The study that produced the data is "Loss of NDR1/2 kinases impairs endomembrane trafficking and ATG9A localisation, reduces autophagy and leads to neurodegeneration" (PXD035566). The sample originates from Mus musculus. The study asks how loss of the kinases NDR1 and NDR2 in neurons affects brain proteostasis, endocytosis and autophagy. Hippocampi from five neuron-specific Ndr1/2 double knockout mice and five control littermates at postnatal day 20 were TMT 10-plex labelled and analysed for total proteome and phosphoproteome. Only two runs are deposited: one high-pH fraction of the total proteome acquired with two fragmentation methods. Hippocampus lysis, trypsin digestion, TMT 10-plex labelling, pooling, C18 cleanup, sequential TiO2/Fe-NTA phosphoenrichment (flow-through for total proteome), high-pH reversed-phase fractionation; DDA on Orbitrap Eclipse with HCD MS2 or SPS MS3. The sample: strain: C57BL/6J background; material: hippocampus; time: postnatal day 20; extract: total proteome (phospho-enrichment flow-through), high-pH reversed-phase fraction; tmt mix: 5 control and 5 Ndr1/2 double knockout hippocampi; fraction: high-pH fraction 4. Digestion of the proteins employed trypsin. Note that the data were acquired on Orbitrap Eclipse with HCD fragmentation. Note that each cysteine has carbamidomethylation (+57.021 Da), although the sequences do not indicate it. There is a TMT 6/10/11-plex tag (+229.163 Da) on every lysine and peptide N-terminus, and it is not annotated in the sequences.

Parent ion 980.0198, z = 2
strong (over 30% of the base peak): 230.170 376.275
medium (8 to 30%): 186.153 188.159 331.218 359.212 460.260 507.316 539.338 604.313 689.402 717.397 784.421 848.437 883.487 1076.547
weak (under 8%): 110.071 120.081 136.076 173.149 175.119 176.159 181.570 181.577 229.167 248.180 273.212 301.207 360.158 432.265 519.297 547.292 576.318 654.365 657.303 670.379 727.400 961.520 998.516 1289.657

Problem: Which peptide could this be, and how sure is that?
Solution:
1) ETSGLMLDVGGYMK [99%]

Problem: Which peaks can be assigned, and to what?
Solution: 230.170 (cleaved tag), 376.275 (y(1)), 1076.547 (b(8)), 604.313 (b(4)), 717.397 (b(5)), 359.212 (b(1)), 848.437 (b(6)), 689.402 (a(5)), 331.218 (a(1)), 784.421 (y(5)), 883.487 (y(6)), 507.316 (y(2)), 460.260 (b(2)), 136.076 (Imm-Y), 547.292 (b(3)), 727.400 (y(4)), 998.516 (y(7)), 961.520 (b(7)), 519.297 (a(3)), 432.265 (a(2)), 670.379 (y(3)), 360.158 (internal MLD), 1289.657 (b(11)), 576.318 (a(4))

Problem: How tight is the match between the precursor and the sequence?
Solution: Theoretical m/z = 980.0202, thus error = -0.4 ppm.

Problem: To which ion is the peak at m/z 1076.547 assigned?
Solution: m/z 1076.547 is identified as b(8), representing the first 8 residues (ETSGLMLD), charge 1+.